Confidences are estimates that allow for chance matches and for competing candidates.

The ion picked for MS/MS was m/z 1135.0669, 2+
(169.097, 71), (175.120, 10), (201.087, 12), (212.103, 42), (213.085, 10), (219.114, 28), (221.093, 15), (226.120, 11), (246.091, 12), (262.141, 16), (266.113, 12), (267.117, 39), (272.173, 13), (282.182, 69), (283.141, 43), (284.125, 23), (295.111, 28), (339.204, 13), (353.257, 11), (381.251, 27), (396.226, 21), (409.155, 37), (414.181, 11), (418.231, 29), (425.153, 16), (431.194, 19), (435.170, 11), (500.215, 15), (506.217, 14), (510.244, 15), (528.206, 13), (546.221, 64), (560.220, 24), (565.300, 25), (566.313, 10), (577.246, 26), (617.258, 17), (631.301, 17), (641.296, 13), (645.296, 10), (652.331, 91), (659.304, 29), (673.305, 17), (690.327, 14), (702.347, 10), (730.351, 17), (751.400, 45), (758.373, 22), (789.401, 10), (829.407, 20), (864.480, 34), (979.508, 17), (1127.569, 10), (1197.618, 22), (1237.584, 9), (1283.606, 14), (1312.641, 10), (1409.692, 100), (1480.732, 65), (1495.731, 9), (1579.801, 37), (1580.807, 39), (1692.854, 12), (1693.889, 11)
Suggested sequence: unknown
Observed mass: 2268.119 Da

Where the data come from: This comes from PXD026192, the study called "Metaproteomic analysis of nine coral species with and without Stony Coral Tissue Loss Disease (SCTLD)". Proteins were digested with trypsin. The instrument in this experiment was Orbitrap Fusion Lumos.